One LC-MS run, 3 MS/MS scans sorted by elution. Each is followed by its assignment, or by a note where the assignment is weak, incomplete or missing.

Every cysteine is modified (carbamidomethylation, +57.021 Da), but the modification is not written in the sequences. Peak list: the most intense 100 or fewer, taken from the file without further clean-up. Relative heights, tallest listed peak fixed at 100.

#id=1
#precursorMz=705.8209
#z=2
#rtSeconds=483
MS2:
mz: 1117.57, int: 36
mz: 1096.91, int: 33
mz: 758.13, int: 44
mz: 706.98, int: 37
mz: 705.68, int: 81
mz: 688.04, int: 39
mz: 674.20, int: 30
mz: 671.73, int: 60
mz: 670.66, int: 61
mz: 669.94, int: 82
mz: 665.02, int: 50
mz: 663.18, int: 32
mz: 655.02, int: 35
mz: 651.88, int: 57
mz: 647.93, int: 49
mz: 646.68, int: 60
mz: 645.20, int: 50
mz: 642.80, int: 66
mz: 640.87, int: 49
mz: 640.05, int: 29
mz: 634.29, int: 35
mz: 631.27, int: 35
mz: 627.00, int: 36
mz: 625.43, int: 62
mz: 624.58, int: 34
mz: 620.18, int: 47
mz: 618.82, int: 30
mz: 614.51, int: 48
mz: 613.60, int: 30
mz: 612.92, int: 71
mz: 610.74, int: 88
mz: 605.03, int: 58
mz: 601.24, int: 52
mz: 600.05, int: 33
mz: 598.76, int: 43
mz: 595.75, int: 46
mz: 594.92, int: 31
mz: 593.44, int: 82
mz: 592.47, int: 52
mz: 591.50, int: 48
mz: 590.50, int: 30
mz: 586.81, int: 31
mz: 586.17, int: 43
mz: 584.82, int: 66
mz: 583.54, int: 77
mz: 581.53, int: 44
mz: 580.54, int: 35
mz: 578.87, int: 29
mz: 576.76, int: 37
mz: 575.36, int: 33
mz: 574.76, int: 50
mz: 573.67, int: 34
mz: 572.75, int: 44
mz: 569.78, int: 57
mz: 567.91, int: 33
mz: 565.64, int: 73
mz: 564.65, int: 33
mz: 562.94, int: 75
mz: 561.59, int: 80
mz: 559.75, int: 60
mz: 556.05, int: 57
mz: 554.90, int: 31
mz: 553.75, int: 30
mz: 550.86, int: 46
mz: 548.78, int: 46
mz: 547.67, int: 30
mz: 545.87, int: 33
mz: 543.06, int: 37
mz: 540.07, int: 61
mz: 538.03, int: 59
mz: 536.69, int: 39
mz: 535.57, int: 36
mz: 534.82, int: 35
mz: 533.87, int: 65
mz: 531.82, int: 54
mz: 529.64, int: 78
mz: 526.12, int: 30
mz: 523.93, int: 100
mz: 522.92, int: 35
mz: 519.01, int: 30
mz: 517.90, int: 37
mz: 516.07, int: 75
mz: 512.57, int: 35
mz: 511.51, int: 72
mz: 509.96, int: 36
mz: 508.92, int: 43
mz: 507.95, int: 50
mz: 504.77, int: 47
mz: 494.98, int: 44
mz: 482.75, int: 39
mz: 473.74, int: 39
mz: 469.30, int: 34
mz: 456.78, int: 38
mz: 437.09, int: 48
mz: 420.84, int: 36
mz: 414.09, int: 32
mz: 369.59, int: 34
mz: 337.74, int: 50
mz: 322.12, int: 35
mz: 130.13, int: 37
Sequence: unassigned
Precursor neutral mass: 1409.627 Da

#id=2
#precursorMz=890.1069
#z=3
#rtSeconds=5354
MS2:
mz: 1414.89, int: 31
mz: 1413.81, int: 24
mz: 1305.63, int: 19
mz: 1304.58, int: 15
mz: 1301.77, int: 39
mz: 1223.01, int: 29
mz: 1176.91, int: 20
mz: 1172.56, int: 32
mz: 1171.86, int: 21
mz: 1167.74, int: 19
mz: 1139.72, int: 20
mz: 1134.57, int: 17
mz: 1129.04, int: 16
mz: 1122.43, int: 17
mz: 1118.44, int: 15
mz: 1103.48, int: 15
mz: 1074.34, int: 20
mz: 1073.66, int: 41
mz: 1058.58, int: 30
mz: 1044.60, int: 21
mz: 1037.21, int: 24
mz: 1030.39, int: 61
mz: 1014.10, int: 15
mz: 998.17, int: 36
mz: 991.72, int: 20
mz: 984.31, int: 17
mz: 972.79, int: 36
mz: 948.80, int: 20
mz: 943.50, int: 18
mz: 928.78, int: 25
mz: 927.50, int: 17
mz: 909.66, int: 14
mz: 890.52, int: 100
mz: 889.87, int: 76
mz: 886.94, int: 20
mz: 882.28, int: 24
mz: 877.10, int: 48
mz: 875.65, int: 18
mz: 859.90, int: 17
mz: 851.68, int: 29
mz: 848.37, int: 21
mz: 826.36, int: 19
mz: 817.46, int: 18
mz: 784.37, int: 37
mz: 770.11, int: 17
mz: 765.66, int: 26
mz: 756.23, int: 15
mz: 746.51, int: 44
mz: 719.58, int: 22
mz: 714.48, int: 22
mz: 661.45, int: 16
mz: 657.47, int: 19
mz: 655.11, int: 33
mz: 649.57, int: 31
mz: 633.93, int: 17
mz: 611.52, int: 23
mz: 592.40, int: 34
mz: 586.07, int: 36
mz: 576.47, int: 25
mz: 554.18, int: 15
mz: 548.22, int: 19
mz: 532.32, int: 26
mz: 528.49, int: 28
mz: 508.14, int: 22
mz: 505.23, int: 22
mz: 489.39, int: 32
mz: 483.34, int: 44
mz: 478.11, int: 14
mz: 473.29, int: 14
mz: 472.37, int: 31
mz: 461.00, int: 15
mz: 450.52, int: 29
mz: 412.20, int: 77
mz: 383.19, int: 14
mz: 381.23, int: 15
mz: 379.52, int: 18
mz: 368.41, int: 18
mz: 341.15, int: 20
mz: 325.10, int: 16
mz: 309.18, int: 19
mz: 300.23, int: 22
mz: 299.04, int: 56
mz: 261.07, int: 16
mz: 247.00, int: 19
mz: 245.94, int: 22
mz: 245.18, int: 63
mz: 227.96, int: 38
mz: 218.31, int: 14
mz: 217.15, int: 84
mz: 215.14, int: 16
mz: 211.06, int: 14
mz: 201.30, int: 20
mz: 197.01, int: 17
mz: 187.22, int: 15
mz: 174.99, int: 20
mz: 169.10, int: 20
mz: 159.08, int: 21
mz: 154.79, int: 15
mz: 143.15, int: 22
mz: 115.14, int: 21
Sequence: unidentified
Precursor neutral mass: 2667.299 Da

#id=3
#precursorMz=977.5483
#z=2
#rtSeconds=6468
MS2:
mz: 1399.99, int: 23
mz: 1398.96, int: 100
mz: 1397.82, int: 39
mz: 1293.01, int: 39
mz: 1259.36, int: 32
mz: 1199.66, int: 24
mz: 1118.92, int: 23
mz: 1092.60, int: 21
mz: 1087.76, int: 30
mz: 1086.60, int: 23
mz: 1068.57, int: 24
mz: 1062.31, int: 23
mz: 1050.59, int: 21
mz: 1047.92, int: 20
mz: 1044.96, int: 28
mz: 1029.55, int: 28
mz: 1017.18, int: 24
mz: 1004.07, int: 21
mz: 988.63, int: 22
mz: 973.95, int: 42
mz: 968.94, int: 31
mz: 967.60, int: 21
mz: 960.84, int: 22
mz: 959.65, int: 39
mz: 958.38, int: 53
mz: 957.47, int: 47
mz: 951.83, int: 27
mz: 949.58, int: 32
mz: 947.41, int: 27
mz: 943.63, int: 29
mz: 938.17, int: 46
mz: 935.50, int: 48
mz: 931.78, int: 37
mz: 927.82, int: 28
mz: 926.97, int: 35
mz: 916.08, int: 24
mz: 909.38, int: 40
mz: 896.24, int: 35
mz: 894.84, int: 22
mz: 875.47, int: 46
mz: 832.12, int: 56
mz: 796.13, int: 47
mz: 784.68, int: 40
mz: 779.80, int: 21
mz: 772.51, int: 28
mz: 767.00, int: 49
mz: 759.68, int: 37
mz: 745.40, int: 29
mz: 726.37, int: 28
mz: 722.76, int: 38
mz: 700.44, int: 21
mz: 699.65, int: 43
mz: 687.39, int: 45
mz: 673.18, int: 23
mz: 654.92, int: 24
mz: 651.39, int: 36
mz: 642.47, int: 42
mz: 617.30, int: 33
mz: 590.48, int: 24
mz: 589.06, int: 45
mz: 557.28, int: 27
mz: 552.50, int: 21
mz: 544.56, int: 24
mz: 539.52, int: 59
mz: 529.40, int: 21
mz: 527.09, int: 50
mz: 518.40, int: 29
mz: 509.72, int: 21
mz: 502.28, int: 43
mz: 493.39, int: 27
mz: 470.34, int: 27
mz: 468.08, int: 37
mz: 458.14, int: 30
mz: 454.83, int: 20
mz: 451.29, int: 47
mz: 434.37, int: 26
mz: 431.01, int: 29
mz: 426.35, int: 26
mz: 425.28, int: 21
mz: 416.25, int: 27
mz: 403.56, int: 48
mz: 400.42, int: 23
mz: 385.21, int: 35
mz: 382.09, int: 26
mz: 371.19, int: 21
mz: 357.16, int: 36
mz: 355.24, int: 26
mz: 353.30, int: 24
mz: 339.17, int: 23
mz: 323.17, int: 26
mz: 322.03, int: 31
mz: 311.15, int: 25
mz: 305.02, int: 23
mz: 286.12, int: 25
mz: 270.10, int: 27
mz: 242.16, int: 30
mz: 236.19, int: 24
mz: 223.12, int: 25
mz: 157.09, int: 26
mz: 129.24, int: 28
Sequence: GVEASLPTIQEVIDLTIR, fairly confident
Calculated mass: 1953.0783 Da
Explained intensity: 18%
Bond coverage: 9 of 17
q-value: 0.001
Precursor neutral mass: 1953.082 Da
Labelled peaks:
- 129.24: a2
- 157.09: b2
- 270.10: y2-18
- 286.12: b3
- 339.17: b4-18
- 357.16: b4
- 371.19: y3-18
- 416.25: a5
- 502.28: y4
- 529.40: a6
- 557.28: b6
- 617.30: y5
- 699.65: y12^2
- 958.38: y8
- 968.94: parent-18^2
- 1068.57: y9-18
- 1086.60: y9
- 1199.66: y10
- 1397.82: y12

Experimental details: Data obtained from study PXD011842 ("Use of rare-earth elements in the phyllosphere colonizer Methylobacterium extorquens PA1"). The biological material was derived from Methylorubrum extorquens PA1. Conditions of this sample: strain: PA1; material: bacterial cells. The protease here was trypsin. Mass spectrometer Orbitrap Fusion, fragmentation HCD. The fragment scans are low resolution (about ±0.5 m/z).